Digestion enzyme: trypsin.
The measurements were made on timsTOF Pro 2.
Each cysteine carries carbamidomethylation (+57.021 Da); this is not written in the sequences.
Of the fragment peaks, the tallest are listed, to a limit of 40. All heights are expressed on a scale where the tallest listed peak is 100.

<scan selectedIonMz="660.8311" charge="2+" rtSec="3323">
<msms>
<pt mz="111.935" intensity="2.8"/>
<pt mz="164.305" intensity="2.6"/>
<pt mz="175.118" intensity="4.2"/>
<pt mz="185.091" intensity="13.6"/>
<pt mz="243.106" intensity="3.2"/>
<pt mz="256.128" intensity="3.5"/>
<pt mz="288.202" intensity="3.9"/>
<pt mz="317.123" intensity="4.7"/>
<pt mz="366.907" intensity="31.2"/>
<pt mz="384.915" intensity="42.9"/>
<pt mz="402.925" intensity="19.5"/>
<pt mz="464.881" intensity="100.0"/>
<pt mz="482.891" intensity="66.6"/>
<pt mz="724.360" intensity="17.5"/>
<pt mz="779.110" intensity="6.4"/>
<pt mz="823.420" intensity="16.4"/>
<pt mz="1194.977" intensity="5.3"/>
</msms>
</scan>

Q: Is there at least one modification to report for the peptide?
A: Yes, list acetylation on the N-terminus.

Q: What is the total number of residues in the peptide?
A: A total of 12 residues.

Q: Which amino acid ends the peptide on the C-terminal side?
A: R, that is, arginine.

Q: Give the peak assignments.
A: 175.118 = y1 | 288.202 = y2 | 724.360 = y6 | 823.420 = y7 | 185.091 = b2 | 256.128 = b3

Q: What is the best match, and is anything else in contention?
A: (+42.01)-AAANQVYSDAIR
ID confidence: very high, 99%
Lower-ranked matches: none found